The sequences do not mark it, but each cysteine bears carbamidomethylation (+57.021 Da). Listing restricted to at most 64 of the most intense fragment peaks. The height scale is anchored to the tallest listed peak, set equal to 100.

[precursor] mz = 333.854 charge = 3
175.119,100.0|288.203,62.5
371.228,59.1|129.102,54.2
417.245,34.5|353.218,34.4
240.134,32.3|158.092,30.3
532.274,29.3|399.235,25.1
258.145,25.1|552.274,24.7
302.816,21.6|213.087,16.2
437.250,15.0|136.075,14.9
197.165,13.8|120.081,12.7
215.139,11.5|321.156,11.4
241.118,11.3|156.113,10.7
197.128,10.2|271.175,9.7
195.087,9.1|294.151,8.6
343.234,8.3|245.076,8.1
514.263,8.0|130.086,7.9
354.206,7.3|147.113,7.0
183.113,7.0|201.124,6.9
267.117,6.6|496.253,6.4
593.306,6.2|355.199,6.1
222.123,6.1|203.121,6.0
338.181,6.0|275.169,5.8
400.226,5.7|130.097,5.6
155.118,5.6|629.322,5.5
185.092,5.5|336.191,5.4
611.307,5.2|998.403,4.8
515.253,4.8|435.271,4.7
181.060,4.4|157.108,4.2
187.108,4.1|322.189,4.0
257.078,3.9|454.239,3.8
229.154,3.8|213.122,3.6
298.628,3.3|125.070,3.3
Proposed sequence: KEIPDELR 99%
Modified residues: none
Molecular formula: C43H74N12O15
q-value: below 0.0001
Species: Proteus mirabilis
Neutral mass: 998.540 Da
Order not fixed by the main ion series: K1-E2
Assignments:
175.119,100.0 = y1|288.203,62.5 = y2
371.228,59.1 = b3|129.102,54.2 = ?
417.245,34.5 = y3|353.218,34.4 = b3-H2O
240.134,32.3 = b2-H2O|158.092,30.3 = y1-NH3
532.274,29.3 = y4|399.235,25.1 = y3-H2O
258.145,25.1 = b2|552.274,24.7 = ?
302.816,21.6 = ?|213.087,16.2 = PD internal
437.250,15.0 = ?|136.075,14.9 = ?
197.165,13.8 = ?|120.081,12.7 = ?
215.139,11.5 = ?|321.156,11.4 = ?
241.118,11.3 = b2-NH3|156.113,10.7 = ?
197.128,10.2 = ?|271.175,9.7 = y2-NH3
195.087,9.1 = ?|294.151,8.6 = ?
343.234,8.3 = a3|245.076,8.1 = DE internal
514.263,8.0 = y4-H2O|130.086,7.9 = ?
354.206,7.3 = b3-NH3|147.113,7.0 = ?
183.113,7.0 = ?|201.124,6.9 = ?
267.117,6.6 = ?|496.253,6.4 = ?
593.306,6.2 = ?|355.199,6.1 = ?
222.123,6.1 = ?|203.121,6.0 = ?
338.181,6.0 = ?|275.169,5.8 = ?
400.226,5.7 = ?|130.097,5.6 = ?
155.118,5.6 = ?|629.322,5.5 = y5
185.092,5.5 = PD-CO internal|336.191,5.4 = ?
611.307,5.2 = ?|998.403,4.8 = ?
515.253,4.8 = ?|435.271,4.7 = ?
181.060,4.4 = ?|157.108,4.2 = y1-H2O
187.108,4.1 = ?|322.189,4.0 = ?
257.078,3.9 = ?|454.239,3.8 = ?
229.154,3.8 = ?|213.122,3.6 = ?
298.628,3.3 = ?|125.070,3.3 = ?

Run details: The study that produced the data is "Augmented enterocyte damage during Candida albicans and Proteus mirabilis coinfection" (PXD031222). Species in the dataset: Candida albicans and Proteus mirabilis HI4320. Sample conditions: strain: HI4320; medium: KBM cell culture medium; treatment: none (unconditioned medium); time: 5 h. Proteins were proteolysed with trypsin. Measurements were performed with Q Exactive HF as the instrument.